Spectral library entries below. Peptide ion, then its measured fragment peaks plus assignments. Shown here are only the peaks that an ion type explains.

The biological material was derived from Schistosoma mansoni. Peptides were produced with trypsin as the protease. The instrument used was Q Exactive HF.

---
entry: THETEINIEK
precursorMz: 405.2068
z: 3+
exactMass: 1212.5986
mz: [84.044, 84.081, 86.097, 87.056, 102.055, 110.071, 129.102, 130.086, 147.113, 200.139, 228.134, 239.114, 258.145, 276.155, 368.157, 389.238, 451.193, 469.203, 486.257, 503.283, 570.252, 580.239, 598.248]
intensity: [20, 40, 100, 4, 20, 16, 42, 18, 25, 11, 8, 27, 15, 15, 6, 5, 10, 8, 6, 17, 4, 9, 17]
annotation: ["imm(E-H2O)", "imm(K-NH3)", "imm(L/I)", "imm(N)", "imm(E)", "imm(H)", "y(1)-H2O", "y(1)-NH3", "y(1)", "IN-CO internal", "IN internal", "b(2)", "y(2)-H2O", "y(2)", "b(3)", "y(3)", "b(4)-H2O", "b(4)", "y(4)-NH3", "y(4)", "a(5)", "b(5)-H2O", "b(5)"]
Confidence: near certain

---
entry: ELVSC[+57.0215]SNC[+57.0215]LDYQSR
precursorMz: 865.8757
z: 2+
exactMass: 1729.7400
mz: [133.043, 136.075, 159.112, 175.119, 187.107, 215.138, 220.075, 225.123, 243.133, 248.069, 262.150, 324.191, 342.201, 390.209, 411.222, 553.272, 668.297, 781.380, 941.411, 1055.451, 1125.451, 1142.490, 1302.511, 1303.524, 1372.530, 1389.545, 1488.614]
intensity: [5, 2, 2, 10, 4, 53, 2, 11, 50, 9, 11, 10, 3, 10, 4, 47, 29, 17, 29, 32, 3, 73, 16, 19, 4, 100, 17]
annotation: ["imm(C(cam))", "imm(Y)", "VS-CO internal", "y(1)", "VS internal", "a(2)", "SC[+57.0215]-CO internal", "b(2)-H2O", "b(2)", "SC[+57.0215] internal", "y(2)", "b(3)-H2O", "b(3)", "y(3)", "b(4)-H2O", "y(4)", "y(5)", "y(6)", "y(7)", "y(8)", "y(9)-NH3", "y(9)", "y(10)", "y(10) M+1", "y(11)-NH3", "y(11)", "y(12)"]
Confidence: near certain

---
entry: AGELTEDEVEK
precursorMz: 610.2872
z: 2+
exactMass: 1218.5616
mz: [86.097, 101.071, 102.055, 129.066, 129.102, 130.086, 147.113, 159.076, 187.071, 197.128, 215.139, 229.118, 243.134, 245.077, 258.108, 258.144, 276.155, 300.155, 344.144, 346.125, 374.121, 375.223, 459.209, 473.186, 475.166, 504.265, 619.292, 730.324, 748.335, 831.377, 849.382, 926.409, 944.454, 962.465, 1091.508, 1148.529]
intensity: [16, 6, 30, 30, 6, 4, 8, 4, 14, 7, 9, 2, 5, 6, 36, 10, 12, 5, 4, 5, 2, 11, 9, 2, 10, 13, 20, 5, 32, 3, 100, 2, 3, 39, 3, 2]
annotation: ["imm(L/I)", "a(2)", "imm(E)", "b(2)", "y(1)-H2O", "y(1)-NH3", "y(1)", "GE-CO internal", "GE internal", "LT-H2O internal", "LT internal", "EV internal", "EL internal", "ED internal", "b(3)", "y(2)-H2O", "y(2)", "GEL internal", "DEV internal", "TED internal", "EDE internal", "y(3)", "LTED internal", "EDEV internal", "TEDE internal", "y(4)", "y(5)", "y(6)-H2O", "y(6)", "y(7)-H2O", "y(7)", "b(9)-H2O", "y(8)-H2O", "y(8)", "y(9)", "y(10)"]
Confidence: near certain